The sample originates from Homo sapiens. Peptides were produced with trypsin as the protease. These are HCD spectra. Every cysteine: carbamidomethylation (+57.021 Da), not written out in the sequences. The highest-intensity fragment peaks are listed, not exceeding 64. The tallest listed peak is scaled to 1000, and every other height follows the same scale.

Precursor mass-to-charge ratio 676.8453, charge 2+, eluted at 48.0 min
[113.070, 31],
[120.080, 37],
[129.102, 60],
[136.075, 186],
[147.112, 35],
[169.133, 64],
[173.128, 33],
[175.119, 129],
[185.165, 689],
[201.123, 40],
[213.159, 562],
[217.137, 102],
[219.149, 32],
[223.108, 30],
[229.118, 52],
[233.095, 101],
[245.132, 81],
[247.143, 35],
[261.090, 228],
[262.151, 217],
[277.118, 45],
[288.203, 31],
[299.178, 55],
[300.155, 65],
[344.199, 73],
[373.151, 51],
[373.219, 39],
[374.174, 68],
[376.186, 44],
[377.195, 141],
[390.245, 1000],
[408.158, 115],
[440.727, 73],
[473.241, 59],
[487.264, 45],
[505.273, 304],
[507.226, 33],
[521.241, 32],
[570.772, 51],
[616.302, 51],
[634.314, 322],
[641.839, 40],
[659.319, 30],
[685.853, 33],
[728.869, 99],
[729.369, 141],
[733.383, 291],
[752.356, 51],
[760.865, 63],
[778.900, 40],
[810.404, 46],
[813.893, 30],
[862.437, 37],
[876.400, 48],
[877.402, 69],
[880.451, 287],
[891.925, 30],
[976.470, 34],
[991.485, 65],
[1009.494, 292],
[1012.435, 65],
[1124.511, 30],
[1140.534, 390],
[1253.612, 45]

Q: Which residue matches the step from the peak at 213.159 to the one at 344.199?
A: Spacing 131.040 -> methionine (M), residue mass 131.040.

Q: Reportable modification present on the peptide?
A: Yes. The peptide carries the following: deamidation on N8.

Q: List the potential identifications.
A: VLMEFVEN[Deamidated]SRK (prob. 99%)

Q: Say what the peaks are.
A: 120.08 is imm. F, 129.10 is y1-18, 147.11 is y1, 185.17 is a2, 201.12 is internal VE-28, 213.16 is b2, 217.14 is internal LM-28, 219.15 is internal FV-28, 229.12 is internal VE, 233.10 is internal ME-28, 245.13 is internal LM, 247.14 is internal FV, 261.09 is internal ME, 277.12 is internal EF, 344.20 is b3, 373.22 is y3-17, 374.17 is internal LME, 376.19 is internal EFV, 390.25 is y3, 408.16 is internal MEF, 440.73 is y7^2, 473.24 is b4, 487.26 is y4-18, 505.27 is y4, 507.23 is internal MEFV, 521.24 is internal LMEF, 570.77 is y9^2, 616.30 is y5-18, 634.31 is y5, 733.38 is y6, 862.44 is y7-18, 880.45 is y7, 991.49 is y8-18, 1009.49 is y8, 1140.53 is y9, 1253.61 is y10

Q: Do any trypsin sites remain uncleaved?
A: 1; cleavage was missed after R10.

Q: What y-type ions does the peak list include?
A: y1, y3, y4, y5, y6, y7, y8, y9 and y10.